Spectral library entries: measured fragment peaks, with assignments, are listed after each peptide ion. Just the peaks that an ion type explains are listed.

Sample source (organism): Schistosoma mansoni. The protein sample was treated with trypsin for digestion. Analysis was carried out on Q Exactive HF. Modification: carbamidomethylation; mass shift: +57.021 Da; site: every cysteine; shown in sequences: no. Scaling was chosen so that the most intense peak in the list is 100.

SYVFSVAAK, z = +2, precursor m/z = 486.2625
223.107	100 <a2>
622.354	38 <y6>
721.422	35 <y7>
251.102	25 <b2>
72.081	19 <imm V>
475.286	18 <y5>
136.075	15 <imm Y>
289.186	13 <y3>
316.165	10 <internal VFS-H2O>
334.175	8 <internal VFS>
218.149	7 <y2>
147.112	6 <y1>
129.102	6 <y1-H2O>
258.144	5 <internal SVA>
120.081	5 <imm F>
405.213	4 <internal FSVA>
388.255	4 <y4>
84.081	3 <imm K-NH3>
329.181	3 <internal SVAA>
247.144	3 <internal VF>
219.149	3 <internal VF-CO>
350.170	2 <b3>
187.107	1 <internal SV>
130.086	1 <y1-NH3>
235.107	1 <internal FS>
P(correct): 99%

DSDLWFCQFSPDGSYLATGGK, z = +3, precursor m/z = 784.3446
1065.520	100 <y11>
318.092	70 <b3>
300.082	36 <b3-H2O>
968.461	28 <y10>
853.442	25 <y9>
433.241	23 <y5>
431.176	20 <b4>
1152.549	20 <y12>
362.202	18 <y4>
436.165	16 <internal FCQ>
617.251	12 <b5>
403.183	10 <a4>
185.055	9 <b2-H2O>
203.066	9 <b2>
P(correct): 99%

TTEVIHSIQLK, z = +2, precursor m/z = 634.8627
130.086	100 <y1-NH3>
147.113	93 <y1>
314.134	92 <b3-H2O>
838.515	88 <y7>
185.092	87 <b2-H2O>
725.429	81 <y6>
588.370	61 <y5>
260.196	61 <y2>
203.102	50 <b2>
110.071	45 <imm H>
101.071	44 <imm Q>
431.212	44 <b4>
175.107	36 <a2>
1066.622	35 <y9>
332.144	34 <b3>
937.581	29 <y8>
102.055	22 <imm E>
466.242	21 <internal HSIQ>
329.181	20 <internal SIQ>
370.243	17 <y3-H2O>
501.337	17 <y4>
681.356	12 <b6>
P(correct): 99%